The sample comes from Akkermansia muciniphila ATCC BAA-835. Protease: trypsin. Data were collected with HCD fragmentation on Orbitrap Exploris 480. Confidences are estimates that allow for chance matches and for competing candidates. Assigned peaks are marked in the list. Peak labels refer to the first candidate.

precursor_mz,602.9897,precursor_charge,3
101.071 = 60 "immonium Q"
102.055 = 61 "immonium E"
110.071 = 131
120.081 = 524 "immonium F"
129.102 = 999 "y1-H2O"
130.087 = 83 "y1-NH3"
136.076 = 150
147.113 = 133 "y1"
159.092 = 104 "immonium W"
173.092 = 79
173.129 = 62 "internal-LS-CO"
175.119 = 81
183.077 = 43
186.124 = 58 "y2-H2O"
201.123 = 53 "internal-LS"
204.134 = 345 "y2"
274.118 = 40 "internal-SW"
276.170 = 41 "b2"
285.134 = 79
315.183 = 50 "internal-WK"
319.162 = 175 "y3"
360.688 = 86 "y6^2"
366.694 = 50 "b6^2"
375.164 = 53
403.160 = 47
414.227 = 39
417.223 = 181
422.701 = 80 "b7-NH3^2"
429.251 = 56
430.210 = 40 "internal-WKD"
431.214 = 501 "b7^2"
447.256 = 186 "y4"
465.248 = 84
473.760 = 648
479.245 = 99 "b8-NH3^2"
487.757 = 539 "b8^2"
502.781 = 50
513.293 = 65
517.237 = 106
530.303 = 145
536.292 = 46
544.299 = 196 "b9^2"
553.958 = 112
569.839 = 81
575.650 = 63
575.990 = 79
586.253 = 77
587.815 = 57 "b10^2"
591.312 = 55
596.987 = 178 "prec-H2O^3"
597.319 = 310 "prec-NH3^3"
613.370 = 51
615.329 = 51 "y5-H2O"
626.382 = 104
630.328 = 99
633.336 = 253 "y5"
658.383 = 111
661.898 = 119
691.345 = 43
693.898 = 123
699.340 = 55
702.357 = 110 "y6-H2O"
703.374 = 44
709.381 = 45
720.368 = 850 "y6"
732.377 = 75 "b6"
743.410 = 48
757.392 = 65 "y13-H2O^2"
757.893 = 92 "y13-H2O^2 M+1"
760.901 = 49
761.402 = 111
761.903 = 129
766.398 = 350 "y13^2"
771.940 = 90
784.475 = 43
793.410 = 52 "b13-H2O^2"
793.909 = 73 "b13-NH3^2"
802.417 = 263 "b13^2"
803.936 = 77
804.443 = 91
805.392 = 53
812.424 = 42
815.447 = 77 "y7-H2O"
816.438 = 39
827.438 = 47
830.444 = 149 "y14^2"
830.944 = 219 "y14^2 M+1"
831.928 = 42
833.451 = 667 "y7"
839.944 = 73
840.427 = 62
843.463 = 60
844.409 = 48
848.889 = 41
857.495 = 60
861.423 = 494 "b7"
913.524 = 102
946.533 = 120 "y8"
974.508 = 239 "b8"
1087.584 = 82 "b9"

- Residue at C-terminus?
  K = lysine.

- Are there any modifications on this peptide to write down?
  No reportable modification.

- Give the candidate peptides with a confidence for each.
  FKDRGQEILSWKDGK
Match confidence: 99%
Other candidates: -

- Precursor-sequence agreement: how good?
  We calculate m/z 602.9881, so the error is +2.7 ppm.